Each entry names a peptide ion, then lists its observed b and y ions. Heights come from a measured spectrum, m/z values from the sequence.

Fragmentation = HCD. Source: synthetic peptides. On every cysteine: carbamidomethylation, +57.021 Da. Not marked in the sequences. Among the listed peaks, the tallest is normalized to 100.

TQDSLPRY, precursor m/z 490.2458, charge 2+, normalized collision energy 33
878.437[5][y7+] 750.378[100][y6+] 635.351[46][y5+] 548.319[10][y4+] 435.235[42][y3+] 432.173[1][b4+] 345.140[5][b3+] 338.182[2][y2+]
230.114[22][b2+] 182.081[6][y1+]

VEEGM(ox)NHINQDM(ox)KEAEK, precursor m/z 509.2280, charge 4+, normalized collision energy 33
1221.578[4][y10+] 1108.494[13][y9+] 994.451[4][y8+] 903.393[8][y15++] 866.392[20][y7+] 838.872[36][y14++] 813.320[9][b7+] 810.361[11][y13++]
751.365[17][y6+] 736.844[15][y12++] 679.822[23][y11++] 645.612[4][y16+++] 611.293[20][y10++] 604.330[33][y5+] 602.598[23][y15+++] 559.584[24][y14+++]
554.751[26][y9++] 497.729[5][y8++] 491.565[3][y12+++] 476.235[42][y4+] 433.700[8][y7++] 376.186[65][y6++] 347.193[36][y3+] 302.669[3][y5++]
276.155[12][y2+] 229.118[100][b2+] 147.113[73][y1+]

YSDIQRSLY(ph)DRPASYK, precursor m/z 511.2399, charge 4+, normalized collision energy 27
866.888[2][b14++] 823.372[2][b13++] 718.340[1][y11++] 640.290[1][y10++] 626.963[100][y15+++] 597.952[48][y14+++] 565.298[1][y5+] 559.610[13][y13+++]
521.915[4][y12+++] 479.214[4][b4+] 366.130[1][b3+] 361.203[2][y6++] 251.103[6][b2+] 147.113[3][y1+]

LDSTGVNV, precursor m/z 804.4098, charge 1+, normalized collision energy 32
687.331[19][b7+] 576.299[7][y6+] 573.288[43][b6+] 489.267[11][y5+] 474.219[57][b5+] 417.198[9][b4+] 388.219[6][y4+] 331.198[20][y3+]
316.150[27][b3+] 232.129[100][y2+] 229.118[46][b2+] 118.086[2][y1+]

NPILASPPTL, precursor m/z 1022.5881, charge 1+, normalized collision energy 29
698.408[1][y7+] 693.393[1][b7+] 596.340[12][b6+] 514.287[9][y5+] 509.308[15][b5+] 438.271[12][b4+] 427.255[100][y4+] 330.202[5][y3+]
325.187[14][b3+] 212.103[3][b2+]

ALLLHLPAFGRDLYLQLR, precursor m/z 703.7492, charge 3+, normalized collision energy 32
963.060[16][y16++] 920.520[2][y7+] 911.522[1][b16++] 906.518[29][y15++] 849.976[82][y14++] 805.493[4][y6+] 790.951[1][b14++] 781.446[53][y13++]
724.904[100][y12++] 692.409[3][y5+] 676.378[2][y11++] 661.440[9][b6+] 640.859[1][y10++] 567.325[14][y9++] 548.355[12][b5+] 411.297[3][b4+]
298.213[28][b3+] 185.128[20][b2+] 175.119[5][y1+]

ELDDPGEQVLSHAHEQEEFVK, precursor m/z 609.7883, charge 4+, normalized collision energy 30
1116.532[3][y9+] 1045.495[5][y8+] 982.479[6][y17++] 933.953[13][y16++] 908.436[4][y7+] 905.442[5][y15++] 884.363[2][b8+] 840.921[9][y14++]
779.393[2][y6+] 776.891[16][y13++] 756.305[2][b7+] 732.006[2][y19+++] 727.357[21][y12++] 693.664[6][y18+++] 670.815[17][y11++] 655.322[100][y17+++]
651.335[2][y5+] 627.299[6][y10++] 622.971[4][y16+++] 558.770[3][y9++] 523.251[3][y8++] 522.292[2][y4+] 485.241[1][y12+++] 473.188[1][b4+]
393.250[3][y3+] 246.181[3][y2+] 243.134[3][b2+] 197.128[28][y3++] 147.113[7][y1+]

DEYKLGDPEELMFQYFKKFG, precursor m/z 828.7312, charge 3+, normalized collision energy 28
1176.505[24][b10+] 1064.556[24][y8+] 1039.027[29][y17++] 974.979[94][y16++] 918.420[100][b8+] 917.488[29][y7+] 889.927[24][y14++] 832.413[94][y13++]
821.368[53][b7+] 789.429[18][y6+] 719.365[18][y11++] 649.319[53][b5+] 645.298[24][b11++] 598.302[18][y9++] 588.756[29][b10++] 536.235[12][b4+]
532.782[12][y8++] 479.298[12][y4+] 459.248[12][y7++] 351.203[35][y3+] 245.077[41][b2+] 223.108[29][y2+]

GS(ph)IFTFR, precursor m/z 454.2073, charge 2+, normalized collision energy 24
683.388[4][y5+] 570.303[100][y4+] 423.235[34][y3+] 322.187[5][y2+] 285.655[1][y4++] 225.027[2][b2+] 175.119[3][y1+]

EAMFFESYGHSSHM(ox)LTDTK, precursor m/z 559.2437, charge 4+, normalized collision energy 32
1229.558[2][y11+] 1035.478[8][y9+] 951.920[4][y16++] 948.445[3][y8+] 878.386[18][y15++] 861.413[4][y7+] 829.324[4][b14++] 804.852[32][y14++]
755.806[3][b13++] 755.307[13][b6+] 740.330[54][y13++] 724.355[10][y6+] 696.814[14][y12++] 634.949[6][y16+++] 615.283[19][y11++] 586.772[9][y10++]
585.926[11][y15+++] 577.319[8][y5+] 536.903[2][y14+++] 518.242[6][y9++] 493.889[5][y13+++] 464.235[8][y4+] 431.210[2][y7++] 410.524[1][y11+++]
363.187[9][y3+] 332.127[5][b3+] 248.160[100][y2+] 201.087[20][b2+] 147.113[22][y1+]

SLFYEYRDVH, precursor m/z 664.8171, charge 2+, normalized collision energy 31
1241.595[2][y9+] 1128.511[23][y8+] 1074.489[14][b8+] 981.442[30][y7+] 818.379[19][y6+] 689.337[14][y5+] 621.301[7][y9++] 564.759[19][y8++]
526.273[4][y4+] 491.225[6][y7++] 370.172[2][y3+] 348.192[10][b3+] 345.172[2][y5++] 255.145[18][y2+] 201.123[24][b2+] 156.077[100][y1+]

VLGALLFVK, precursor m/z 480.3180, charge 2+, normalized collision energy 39
860.560[19][y8+] 747.476[100][y7+] 690.455[10][y6+] 619.418[19][y5+] 506.334[39][y4+] 454.302[8][b5+] 393.250[85][y3+] 374.242[14][y7++]
341.218[10][b4+] 310.213[10][y5++] 270.181[17][b3+] 246.181[53][y2+] 213.160[44][b2+] 147.113[44][y1+]